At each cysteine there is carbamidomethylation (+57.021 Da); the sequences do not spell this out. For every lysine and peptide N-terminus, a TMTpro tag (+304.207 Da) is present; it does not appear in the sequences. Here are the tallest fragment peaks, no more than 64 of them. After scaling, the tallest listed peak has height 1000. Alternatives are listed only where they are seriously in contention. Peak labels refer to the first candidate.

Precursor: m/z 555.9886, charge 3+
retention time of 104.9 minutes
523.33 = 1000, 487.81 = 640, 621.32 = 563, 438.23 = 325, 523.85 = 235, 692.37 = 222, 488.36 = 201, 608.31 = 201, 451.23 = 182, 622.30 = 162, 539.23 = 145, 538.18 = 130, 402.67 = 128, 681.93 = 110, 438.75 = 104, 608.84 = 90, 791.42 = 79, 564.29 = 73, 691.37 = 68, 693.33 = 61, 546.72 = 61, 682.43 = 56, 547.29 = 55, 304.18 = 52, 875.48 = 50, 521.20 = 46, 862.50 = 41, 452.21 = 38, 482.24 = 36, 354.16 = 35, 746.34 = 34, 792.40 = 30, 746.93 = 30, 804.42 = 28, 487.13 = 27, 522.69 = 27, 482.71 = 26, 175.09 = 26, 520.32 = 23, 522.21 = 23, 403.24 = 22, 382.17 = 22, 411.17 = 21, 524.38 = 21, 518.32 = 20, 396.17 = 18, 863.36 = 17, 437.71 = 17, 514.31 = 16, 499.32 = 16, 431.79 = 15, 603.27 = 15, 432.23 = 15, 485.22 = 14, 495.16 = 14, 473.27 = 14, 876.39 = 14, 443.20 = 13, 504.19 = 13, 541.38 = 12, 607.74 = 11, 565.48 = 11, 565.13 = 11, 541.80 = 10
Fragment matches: y1+ +R (175.09); y2+ +E (304.18); y3+ +F (451.23); y4+ +L (564.29); y5+ +G (621.32); y6+ +A (692.37); y7+ +V (791.42); y8+ +A (862.50); y9++ +L (488.36); b4+ (691.37); b5+ +L (804.42); b5++ (402.67); b6+ +A (875.48); b6++ (438.23); b7++ +V (487.81); b8++ +A (523.33); b10++ +GL (608.31); b11++ +F (681.93); y4-NH3+ (547.29); y3+ 13C (452.21); y4+ 13C (565.13); y5+ 13C (622.30); y6+ 13C (693.33); y7+ 13C (792.40); y8+ 13C (863.36); b6+ 13C (876.39)
Top hit: SDALLAVAGLFER (very strong)
PTMs: only the fixed ones; Calculated mass: 1664.9422 Da; Precursor mass error: +1.1 ppm; Intensity explained: 75%; Order not fixed by the main ion series: S1-L4

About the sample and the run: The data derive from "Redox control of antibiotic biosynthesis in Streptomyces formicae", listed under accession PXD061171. Organism(s): Streptomyces formicae. Sample details: material: whole-cell biomass; medium: SFM agar; time: 5 days growth. Protein cleavage by trypsin. The instrument was Orbitrap Eclipse, and the fragmentation method was CID. Fragment masses are of low resolution, good to about 0.5 m/z.